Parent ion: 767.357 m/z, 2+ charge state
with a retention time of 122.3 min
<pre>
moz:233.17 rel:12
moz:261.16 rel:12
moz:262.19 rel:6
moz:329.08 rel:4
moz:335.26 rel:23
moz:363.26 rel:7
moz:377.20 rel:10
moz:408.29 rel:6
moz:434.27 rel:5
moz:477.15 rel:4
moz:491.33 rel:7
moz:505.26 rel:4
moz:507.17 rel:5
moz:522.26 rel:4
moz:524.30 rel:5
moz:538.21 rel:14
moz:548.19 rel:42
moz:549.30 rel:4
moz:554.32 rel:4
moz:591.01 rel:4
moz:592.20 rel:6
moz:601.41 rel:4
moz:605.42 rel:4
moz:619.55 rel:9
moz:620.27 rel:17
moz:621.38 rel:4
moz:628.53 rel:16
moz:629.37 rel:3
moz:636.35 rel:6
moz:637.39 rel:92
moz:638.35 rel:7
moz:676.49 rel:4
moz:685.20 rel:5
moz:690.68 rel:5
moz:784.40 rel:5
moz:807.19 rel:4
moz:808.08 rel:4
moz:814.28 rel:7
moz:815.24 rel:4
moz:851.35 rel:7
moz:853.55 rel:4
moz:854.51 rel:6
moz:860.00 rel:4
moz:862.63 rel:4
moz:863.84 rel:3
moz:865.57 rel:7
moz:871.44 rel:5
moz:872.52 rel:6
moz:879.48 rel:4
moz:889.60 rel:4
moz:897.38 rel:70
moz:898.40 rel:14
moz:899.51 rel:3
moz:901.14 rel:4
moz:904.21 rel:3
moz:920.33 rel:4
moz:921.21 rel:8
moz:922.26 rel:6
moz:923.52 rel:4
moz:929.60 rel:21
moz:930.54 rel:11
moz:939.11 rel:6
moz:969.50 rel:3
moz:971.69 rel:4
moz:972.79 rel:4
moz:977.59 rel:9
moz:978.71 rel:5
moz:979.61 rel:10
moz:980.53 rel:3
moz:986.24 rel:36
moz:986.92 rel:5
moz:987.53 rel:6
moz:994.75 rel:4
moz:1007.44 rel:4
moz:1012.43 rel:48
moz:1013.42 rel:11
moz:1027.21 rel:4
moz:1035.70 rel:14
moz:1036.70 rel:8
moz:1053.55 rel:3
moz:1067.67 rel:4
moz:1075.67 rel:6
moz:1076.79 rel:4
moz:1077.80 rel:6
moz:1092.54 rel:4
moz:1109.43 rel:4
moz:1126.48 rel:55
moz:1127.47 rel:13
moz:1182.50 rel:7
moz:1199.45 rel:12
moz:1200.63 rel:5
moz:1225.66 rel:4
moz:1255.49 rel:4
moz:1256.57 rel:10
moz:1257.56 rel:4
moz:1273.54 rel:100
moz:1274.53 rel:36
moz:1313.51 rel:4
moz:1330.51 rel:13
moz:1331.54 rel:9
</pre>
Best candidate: FIFNDFSDGGVMGK, 99%
Calculated monoisotopic mass: 1532.6970 Da
Intensity explained: 65%
Bond coverage: 11 of 13
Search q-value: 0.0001
Protein's organism: Bdellovibrio bacteriovorus
Precursor neutral mass: 1532.699 Da
Stretches of unproven order: F1-I2, G13-K14
Peak assignments: y3 at 335.26 | y4 at 434.27 | y5 at 491.33 | y6 at 548.19 | y9 at 897.38 | y10 at 1012.43 | y11 at 1126.48 | y12 at 1273.54 | b2 at 261.16 | b3 at 408.29 | b4 at 522.26 | b6 at 784.40 | b7 at 871.44 | b8 at 986.24 | b11 at 1199.45 | b12 at 1330.51 | y9-H2O at 879.48 | y11-NH3 at 1109.43 | y12-H2O at 1255.49 | y12-NH3 at 1256.57 | b4-NH3 at 505.26 | b5-NH3 at 620.27 | b11-NH3 at 1182.50 | b12-NH3 at 1313.51 | a2 at 233.17 | y12^2 or b5 at 637.39 | y6 M+1 at 549.30 | b5-NH3 M+1 at 621.38 | y9 M+1 at 898.40 | y10 M+1 at 1013.42 | y11 M+1 at 1127.47 | b11 M+1 at 1200.63 | y12-NH3 M+1 at 1257.56 | y12 M+1 at 1274.53 | b12 M+1 at 1331.54

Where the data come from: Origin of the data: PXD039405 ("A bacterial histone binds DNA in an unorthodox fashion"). The sample: organism: Bdellovibrio bacteriovorus; material: cells; extract: sucrose gradient top fraction (soluble cytosolic proteins); method: LTQ Orbitrap Velos, CID, 120 min stepped gradient. Enzymatic digestion was performed using trypsin. Precursor fragmentation: CID. Fragments were measured at unit resolution, so match them within 0.5 m/z.